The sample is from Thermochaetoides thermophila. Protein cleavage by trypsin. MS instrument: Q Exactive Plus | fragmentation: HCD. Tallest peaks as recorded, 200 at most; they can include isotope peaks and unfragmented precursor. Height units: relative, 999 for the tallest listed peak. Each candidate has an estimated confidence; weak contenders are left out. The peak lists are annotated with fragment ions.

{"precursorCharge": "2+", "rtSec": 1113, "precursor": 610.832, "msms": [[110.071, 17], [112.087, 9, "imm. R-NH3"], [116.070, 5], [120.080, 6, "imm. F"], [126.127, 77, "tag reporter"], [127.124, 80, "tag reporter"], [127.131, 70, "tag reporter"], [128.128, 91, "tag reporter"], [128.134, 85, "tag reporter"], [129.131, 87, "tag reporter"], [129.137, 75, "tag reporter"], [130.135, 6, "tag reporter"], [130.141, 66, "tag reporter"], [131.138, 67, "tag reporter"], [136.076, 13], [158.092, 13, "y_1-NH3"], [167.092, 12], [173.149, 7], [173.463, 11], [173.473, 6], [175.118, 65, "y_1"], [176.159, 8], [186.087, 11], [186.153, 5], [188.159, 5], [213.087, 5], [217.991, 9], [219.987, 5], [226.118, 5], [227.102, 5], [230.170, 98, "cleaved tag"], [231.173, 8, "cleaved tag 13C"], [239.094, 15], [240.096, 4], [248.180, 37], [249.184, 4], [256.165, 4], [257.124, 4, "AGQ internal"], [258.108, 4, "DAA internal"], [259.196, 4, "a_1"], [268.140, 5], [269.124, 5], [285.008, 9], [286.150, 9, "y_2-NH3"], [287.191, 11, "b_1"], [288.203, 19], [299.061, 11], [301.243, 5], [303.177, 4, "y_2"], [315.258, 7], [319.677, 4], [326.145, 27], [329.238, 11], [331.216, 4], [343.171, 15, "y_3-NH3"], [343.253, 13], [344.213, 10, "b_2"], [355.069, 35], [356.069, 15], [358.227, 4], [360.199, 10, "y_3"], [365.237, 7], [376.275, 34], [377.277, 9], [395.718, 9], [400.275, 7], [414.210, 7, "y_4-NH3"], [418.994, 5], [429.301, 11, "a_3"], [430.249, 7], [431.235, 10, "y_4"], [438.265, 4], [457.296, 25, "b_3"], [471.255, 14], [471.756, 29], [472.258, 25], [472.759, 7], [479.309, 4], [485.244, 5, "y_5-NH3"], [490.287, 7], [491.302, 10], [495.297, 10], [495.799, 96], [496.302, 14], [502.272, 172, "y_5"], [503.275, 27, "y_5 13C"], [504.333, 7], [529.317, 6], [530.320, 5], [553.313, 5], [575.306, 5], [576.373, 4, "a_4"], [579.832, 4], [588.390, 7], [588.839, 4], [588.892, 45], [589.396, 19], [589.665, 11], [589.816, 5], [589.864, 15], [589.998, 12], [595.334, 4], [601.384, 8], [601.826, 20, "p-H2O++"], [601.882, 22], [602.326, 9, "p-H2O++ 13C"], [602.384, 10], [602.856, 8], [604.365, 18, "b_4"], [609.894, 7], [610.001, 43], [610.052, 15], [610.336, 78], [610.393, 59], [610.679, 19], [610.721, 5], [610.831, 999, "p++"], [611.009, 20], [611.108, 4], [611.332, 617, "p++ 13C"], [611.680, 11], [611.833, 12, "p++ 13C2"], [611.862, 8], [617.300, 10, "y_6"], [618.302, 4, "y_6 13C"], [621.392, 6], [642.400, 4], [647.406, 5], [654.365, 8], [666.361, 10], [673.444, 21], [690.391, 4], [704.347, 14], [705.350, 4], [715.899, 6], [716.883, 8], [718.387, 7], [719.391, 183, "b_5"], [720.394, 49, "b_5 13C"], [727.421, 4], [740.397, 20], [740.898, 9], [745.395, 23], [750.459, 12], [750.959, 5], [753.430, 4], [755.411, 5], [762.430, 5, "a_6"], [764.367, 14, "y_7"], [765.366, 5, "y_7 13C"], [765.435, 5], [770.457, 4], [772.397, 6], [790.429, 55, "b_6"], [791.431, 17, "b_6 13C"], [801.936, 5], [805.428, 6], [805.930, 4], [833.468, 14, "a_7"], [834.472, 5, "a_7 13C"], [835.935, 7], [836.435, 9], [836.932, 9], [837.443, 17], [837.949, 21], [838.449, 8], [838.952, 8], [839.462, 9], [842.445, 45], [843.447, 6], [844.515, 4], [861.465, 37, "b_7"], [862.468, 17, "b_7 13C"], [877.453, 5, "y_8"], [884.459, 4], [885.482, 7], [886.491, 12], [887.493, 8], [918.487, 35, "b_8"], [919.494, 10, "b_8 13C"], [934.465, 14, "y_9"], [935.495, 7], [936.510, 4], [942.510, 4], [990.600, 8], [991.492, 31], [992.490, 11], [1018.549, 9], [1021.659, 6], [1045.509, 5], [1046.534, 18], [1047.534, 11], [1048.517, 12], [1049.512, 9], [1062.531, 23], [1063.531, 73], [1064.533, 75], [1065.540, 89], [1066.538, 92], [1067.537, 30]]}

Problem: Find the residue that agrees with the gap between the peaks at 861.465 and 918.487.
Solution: The observed gap, 57.022, agrees with the residue mass of glycine (G), 57.021.

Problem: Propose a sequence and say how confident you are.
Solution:
* (+229.16)-GGLFDAAGQR - 0.99

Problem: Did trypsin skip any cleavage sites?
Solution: Zero missed sites.